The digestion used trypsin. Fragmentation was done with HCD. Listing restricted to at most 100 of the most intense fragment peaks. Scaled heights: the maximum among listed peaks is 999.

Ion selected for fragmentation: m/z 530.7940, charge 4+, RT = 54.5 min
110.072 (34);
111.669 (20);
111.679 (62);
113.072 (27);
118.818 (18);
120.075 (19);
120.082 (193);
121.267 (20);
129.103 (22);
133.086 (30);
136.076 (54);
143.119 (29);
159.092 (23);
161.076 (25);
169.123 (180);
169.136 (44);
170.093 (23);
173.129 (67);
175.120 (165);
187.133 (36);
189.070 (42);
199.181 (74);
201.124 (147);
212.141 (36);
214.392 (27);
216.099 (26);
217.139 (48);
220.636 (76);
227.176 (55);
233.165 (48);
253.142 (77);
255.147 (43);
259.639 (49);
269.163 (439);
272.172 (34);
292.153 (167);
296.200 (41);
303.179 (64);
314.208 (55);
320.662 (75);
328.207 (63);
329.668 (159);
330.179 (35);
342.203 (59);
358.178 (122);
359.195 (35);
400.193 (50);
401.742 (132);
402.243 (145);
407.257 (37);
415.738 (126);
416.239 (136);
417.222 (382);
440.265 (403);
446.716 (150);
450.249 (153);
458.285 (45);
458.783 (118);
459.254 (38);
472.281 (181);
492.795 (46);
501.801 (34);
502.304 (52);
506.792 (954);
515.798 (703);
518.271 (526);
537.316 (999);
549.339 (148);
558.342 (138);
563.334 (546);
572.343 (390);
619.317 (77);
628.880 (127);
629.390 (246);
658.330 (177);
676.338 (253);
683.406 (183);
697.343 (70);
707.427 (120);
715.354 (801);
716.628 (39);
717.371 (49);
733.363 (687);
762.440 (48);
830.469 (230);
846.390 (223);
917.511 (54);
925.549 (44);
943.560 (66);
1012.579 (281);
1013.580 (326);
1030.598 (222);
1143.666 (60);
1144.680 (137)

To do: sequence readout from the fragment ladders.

A precursor at m/z 530.7940 with charge 4+ means a neutral mass of 2119.147 Da.

y ladder from the C-terminus, baseline water + proton = 19.018:
y1 175.120: +156.102 = R
y2 303.179: +128.059 = Q
y3 417.222: +114.043 = N
y4 518.271: +101.049 = T
y5 619.317: +101.046 = T
y6 676.338: +57.021 = G
y7 733.363: +57.025 = G
Spacing between the final y ion and MH+: 1386.79 = a gap, not read here

We read the b series from the N-terminus, starting from a proton (1.007):
b ion 407.257: +406.250 = a gap, not read here
b ion 683.406: +276.149 = a gap that could be L/I + Y
b ion 830.469: +147.063 = F
b ion 943.560: +113.091 = L/I
b ion 1030.598: +87.038 = S
b ion 1143.666: +113.068 = L/I

From b 1143.666, y 733.363 and the neutral mass: 244.13 = a gap that could be F + P, or L/I + M

These steps get as far as <gap 406.250><gap 276.149>FLSL<gap 244.13>GGTTNQR, leaving the gaps open. Read L as L or I.

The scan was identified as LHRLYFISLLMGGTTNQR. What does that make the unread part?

406.250 = LHR (calculated 406.244)
276.149 = LY (calculated 276.147)
244.13 = LM (calculated 244.125)
Calculated mass 2119.136 Da; observed 2119.147 Da.

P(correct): 99%
Peak annotations:
m/z 175.120: y(1)+
m/z 303.179: y(2)+
m/z 417.222: y(3)+
m/z 518.271: y(4)+
m/z 259.639: y(4)++
m/z 619.317: y(5)+
m/z 676.338: y(6)+
m/z 733.363: y(7)+
m/z 407.257: b(3)+
m/z 683.406: b(5)+
m/z 342.203: b(5)++
m/z 830.469: b(6)+
m/z 415.738: b(6)++
m/z 943.560: b(7)+
m/z 472.281: b(7)++
m/z 1030.598: b(8)+
m/z 515.798: b(8)++
m/z 1143.666: b(9)+
m/z 572.343: b(9)++
m/z 628.880: b(10)++
m/z 400.193: y(3)-NH3+
m/z 658.330: y(6)-H2O+
m/z 329.668: y(6)-H2O++
m/z 715.354: y(7)-H2O+
m/z 358.178: y(7)-H2O++
m/z 846.390: y(8)-H2O+
m/z 925.549: b(7)-H2O+
m/z 1012.579: b(8)-H2O+
m/z 506.792: b(8)-H2O++
m/z 563.334: b(9)-H2O++
m/z 161.076: int. MG-CO
m/z 173.129: int. IS-CO
m/z 189.070: int. MG
m/z 199.181: int. LL-CO
m/z 201.124: int. IS
m/z 216.099: int. TN
m/z 227.176: int. LL
m/z 296.200: int. ISL-H2O
m/z 314.208: int. ISL
m/z 110.072: immonium H
m/z 120.082: immonium F
m/z 136.076: immonium Y
m/z 1013.580: b(8)-H2O+ isotope